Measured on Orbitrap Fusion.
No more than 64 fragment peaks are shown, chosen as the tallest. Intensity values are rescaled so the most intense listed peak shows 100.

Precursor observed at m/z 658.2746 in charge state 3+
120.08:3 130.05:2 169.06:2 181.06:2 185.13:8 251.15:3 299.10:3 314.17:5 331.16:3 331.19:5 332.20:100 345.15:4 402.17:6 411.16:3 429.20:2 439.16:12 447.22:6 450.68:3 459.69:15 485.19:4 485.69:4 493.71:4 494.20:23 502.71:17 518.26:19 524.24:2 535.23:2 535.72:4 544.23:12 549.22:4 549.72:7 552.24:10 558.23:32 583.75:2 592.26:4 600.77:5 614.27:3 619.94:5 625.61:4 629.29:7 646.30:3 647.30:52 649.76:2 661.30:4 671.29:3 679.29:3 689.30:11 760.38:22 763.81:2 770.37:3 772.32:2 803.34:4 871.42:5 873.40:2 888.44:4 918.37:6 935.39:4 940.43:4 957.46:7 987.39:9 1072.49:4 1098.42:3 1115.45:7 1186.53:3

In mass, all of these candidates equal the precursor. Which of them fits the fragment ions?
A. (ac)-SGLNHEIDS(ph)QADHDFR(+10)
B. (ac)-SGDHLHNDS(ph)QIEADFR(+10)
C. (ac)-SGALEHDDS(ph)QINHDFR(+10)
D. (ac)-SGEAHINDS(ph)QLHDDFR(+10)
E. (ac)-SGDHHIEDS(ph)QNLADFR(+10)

The answer is B. Matched b and y ions per candidate: 6 for A, 16 for B, 5 for C, 6 for D and 9 for E.

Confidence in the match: high
Explained peaks:
| m/z | ion |
|---|---|
| 120.08 | imm F |
| 130.05 | b1+ |
| 169.06 | b2-H2O+ |
| 185.13 | y1+ |
| 251.15 | internal HL |
| 314.17 | internal IEA |
| 332.20 | y2+ |
| 345.15 | b6++ |
| 402.17 | b7++ |
| 411.16 | a4+ |
| 429.20 | internal IEAD |
| 439.16 | b4+ |
| 447.22 | y3+ |
| 450.68 | b8-H2O++ |
| 459.69 | b8++ |
| 494.20 | b9-H3PO4++ |
| 518.26 | y4+ |
| 524.24 | a5+ |
| 552.24 | b5+ |
| 558.23 | b10-H3PO4++ |
| 625.61 | parent-H3PO4+++ |
| 629.29 | y5-H2O+ |
| 647.30 | y5+ |
| 661.30 | a6+ |
| 671.29 | b6-H2O+ |
| 679.29 | b12-H3PO4++ |
| 689.30 | b6+ |
| 760.38 | y6+ |
| 772.32 | b14-H3PO4++ |
| 803.34 | b7+ |
| 871.42 | y7-NH3+ |
| 873.40 | y15-H3PO4++ |
| 888.44 | y7+ |
| 918.37 | b8+ |
| 957.46 | y8-H3PO4+ |
| 987.39 | b9-H3PO4+ |
| 1072.49 | y9-H3PO4+ |
| 1115.45 | b10-H3PO4+ |
| 1186.53 | y10-H3PO4+ |